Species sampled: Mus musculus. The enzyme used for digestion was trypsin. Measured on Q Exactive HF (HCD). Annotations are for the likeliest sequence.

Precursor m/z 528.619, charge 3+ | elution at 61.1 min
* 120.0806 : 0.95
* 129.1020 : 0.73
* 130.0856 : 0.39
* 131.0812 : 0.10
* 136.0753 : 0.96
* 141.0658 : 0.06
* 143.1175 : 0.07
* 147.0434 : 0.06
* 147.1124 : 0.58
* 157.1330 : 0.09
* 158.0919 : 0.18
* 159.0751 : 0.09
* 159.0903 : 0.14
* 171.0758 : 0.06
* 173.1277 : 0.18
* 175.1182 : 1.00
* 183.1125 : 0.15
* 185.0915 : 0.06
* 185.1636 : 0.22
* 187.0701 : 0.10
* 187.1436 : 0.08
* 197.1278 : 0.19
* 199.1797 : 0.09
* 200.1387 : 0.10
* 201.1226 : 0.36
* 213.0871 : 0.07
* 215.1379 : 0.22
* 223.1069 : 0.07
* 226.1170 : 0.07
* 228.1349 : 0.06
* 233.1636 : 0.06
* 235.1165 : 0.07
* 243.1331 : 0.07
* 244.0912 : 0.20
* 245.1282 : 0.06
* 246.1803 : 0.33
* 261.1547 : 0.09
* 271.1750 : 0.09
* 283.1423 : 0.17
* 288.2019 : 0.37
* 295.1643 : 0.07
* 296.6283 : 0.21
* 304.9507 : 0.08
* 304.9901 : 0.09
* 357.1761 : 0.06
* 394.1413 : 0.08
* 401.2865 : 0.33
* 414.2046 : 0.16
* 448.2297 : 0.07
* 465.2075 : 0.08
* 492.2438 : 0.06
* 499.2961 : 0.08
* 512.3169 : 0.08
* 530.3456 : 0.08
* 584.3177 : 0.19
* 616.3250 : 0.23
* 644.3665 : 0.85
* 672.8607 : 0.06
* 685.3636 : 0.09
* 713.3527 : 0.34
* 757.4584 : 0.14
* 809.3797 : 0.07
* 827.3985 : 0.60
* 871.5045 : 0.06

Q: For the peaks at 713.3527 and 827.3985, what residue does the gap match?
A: The two peaks differ by 114.0458; this matches asparagine (N), residue mass 114.0429.

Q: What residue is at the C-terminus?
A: Arginine (R).

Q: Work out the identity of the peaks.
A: 175.1182: y1, 288.2019: y2, 401.2865: y3, 644.3665: y5, 757.4584: y6, 871.5045: y7, 414.2046: b4, 584.3177: b6, 713.3527: b7, 357.1761: b7^2, 827.3985: b8, 158.0919: y1-NH3, 271.1750: y2-NH3, 512.3169: y4-NH3, 809.3797: b8-H2O, 685.3636: a7

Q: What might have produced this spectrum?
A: AGRELGENLDQILR
Match probability: 0.99
Other possibilities: none found

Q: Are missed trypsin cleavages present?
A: 1, located after R3.

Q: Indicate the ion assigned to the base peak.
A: m/z 175.1182, ion y1, the last residue (R), charge 1+.

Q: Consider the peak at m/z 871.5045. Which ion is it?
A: That peak, m/z 871.5045, is y7: the last 7 residues (NLDQILR), charge 1+.